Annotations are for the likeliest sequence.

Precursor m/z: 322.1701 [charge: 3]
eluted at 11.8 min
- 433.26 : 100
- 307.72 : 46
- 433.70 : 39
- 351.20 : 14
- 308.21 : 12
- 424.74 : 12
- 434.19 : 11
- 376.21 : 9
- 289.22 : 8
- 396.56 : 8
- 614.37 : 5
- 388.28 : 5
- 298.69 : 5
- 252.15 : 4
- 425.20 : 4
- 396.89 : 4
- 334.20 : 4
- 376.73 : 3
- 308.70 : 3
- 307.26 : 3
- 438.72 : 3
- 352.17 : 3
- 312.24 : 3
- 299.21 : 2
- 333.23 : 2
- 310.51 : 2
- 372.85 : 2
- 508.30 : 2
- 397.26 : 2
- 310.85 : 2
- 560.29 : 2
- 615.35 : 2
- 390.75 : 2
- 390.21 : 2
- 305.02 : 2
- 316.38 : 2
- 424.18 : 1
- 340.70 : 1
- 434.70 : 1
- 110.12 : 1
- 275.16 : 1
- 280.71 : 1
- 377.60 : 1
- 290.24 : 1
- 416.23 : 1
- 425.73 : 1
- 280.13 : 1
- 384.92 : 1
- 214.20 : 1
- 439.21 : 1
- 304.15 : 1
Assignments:
- y2 or b5^2, 289.22
- y5^2, 307.72
- b3-H2O, 333.23
- b3-NH3, 334.20
- b3, 351.20
- b3+i, 352.17
- y6^2, 376.21
- y3, 388.28
- y7^2, 433.26
- y5, 614.37
- y5+i, 615.35
Sequences that fit:
  VNHPEVNR (high)
Formula: C40H65N15O13
Calculated mass: 963.4886 Da
Precursor mass error: -0.2 ppm
Backbone bonds with an ion: 4 of 7
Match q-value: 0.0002
Precursor neutral mass: 963.488 Da

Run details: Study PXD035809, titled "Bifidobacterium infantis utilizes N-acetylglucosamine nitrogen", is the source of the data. Organisms in this study: Bifidobacterium longum subsp. infantis and Bifidobacterium longum subsp. infantis ATCC 15697 = JCM 1222 = DSM 20088. Digestion enzyme: trypsin. Mass spectrometer used: Orbitrap Fusion. Fragments were measured at unit resolution, so match them within 0.5 m/z.